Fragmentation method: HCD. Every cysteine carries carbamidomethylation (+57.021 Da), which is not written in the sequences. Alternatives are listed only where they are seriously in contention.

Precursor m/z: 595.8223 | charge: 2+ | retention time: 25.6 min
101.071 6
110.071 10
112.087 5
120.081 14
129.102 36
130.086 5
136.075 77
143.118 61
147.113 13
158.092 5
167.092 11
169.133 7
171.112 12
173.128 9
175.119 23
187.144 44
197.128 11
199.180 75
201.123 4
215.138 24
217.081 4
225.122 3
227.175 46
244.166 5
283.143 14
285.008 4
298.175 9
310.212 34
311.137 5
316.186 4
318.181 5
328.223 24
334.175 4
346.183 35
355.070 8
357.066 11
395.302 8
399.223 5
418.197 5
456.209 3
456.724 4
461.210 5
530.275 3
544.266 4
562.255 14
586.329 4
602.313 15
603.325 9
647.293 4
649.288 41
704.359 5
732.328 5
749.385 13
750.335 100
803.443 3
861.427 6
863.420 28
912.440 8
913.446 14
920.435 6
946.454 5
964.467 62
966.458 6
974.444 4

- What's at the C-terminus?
  R, arginine.

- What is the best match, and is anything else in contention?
  LLTITSTDNGR (prob. 0.99)

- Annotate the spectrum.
  imm. R-NH3 (112.09) | y1-NH3 (158.09) | y1 (175.12) | int(LT-CO) (187.14) | int(LT-H2O) (197.13) | a2 (199.18) | int(LT) (215.14) | int(TD) (217.08) | b2 (227.18) | int(TIT-H2O) (298.18) | b3-H2O (310.21) | int(TIT) (316.19) | b3 (328.22) | y3 (346.18) | y4 (461.21) | y10-H2O 2+ (530.28) | y5 (562.26) | y6 (649.29) | y7-H2O (732.33) | y7 (750.34) | y8 (863.42) | y9-H2O (946.45) | y9 (964.47)

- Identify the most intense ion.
  Ion y7 is the peak at m/z 750.335: the last 7 residues (TSTDNGR), charge 1+.

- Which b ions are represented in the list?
  b2 and b3.

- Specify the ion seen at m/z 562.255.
  Ion: y5. m/z: 562.255. Corresponds to the last 5 residues (TDNGR), charge 1+.

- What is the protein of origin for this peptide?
  Nuclear pore complex protein Nup155 (NUP155, O75694), residues 215 to 225.